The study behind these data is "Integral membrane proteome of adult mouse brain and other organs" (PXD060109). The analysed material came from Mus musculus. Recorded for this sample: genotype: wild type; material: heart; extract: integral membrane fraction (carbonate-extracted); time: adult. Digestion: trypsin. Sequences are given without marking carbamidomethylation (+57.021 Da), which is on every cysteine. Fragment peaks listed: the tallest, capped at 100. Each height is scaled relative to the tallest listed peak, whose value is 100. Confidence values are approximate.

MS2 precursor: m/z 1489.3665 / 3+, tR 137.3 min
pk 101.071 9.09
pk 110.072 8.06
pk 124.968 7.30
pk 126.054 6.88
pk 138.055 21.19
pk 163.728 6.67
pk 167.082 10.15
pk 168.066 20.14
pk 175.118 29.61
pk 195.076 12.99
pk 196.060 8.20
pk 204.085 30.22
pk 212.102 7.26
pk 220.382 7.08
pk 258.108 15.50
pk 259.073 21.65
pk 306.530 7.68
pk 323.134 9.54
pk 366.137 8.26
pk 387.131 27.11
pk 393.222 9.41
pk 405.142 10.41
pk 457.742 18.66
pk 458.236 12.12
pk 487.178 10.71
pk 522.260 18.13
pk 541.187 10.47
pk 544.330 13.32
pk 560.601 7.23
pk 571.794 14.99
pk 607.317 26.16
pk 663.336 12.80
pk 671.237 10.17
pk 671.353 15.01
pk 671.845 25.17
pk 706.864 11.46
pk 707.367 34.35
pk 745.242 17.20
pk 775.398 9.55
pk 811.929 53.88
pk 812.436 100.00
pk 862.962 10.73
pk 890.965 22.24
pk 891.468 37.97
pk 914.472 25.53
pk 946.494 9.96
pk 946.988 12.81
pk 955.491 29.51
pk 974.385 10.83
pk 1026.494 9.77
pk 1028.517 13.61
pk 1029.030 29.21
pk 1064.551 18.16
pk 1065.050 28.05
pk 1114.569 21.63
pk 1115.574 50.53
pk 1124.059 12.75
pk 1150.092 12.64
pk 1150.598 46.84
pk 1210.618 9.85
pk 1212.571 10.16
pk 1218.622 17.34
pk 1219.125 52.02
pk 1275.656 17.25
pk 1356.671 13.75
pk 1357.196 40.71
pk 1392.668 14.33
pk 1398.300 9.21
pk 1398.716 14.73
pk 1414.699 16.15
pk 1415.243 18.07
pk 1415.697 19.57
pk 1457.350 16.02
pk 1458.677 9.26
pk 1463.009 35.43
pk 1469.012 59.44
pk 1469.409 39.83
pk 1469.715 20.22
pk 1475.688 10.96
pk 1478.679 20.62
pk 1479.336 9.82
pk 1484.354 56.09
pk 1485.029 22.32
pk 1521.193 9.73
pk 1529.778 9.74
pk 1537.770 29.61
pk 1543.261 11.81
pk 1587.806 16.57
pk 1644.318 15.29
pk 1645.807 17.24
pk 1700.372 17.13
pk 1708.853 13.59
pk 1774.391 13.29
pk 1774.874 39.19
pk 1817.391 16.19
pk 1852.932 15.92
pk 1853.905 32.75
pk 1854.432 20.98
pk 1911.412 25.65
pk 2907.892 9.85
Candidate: EM[+15.9949]QENDASMQNVVFDYLHATAFQGTPLAQAVEGPSENVRR [90%]
Molecular formula: C190H293N55O66S2 | Precursor mass error: +1.6 ppm | Matched intensity: 30% | Bonds covered: 16 of 39 | Protein match: Cytochrome b-c1 complex subunit 1, mitochondrial (Uqcrc1, Q9CZ13) | Residues: 171-210 | Species: Mus musculus | Observed mass: 4465.078 Da | Order taken from the database: E1-Q3, E4-D15, Y16-L17, T20-A21, F22-Q23, G24-T25, P26-L27, G33-E36, N37-R39
Annotation: 101.071 is immonium Q | 110.072 is immonium H | 175.118 is y1 | 259.073 is b2-H2O | 387.131 is b3-H2O | 405.142 is b3 | 457.742 is y8^2 | 487.178 is int. QEND | 522.260 is y9^2 | 544.330 is y4 | 571.794 is y10^2 | 607.317 is y11^2 | 671.353 is y12^2 | 706.864 is y13^2 | 745.242 is b6-H2O | 811.929 is y15^2 | 812.436 is y15^2+i | 890.965 is y17^2 | 891.468 is y17^2+i | 914.472 is y8 | 946.494 is y18-NH3^2 | 946.988 is y18-NH3^2+i | 1026.494 is y9-NH3 | 1028.517 is y19^2 | 1114.569 is y21^2 | 1150.092 is y22^2 | 1218.622 is y23^2 | 1356.671 is y25^2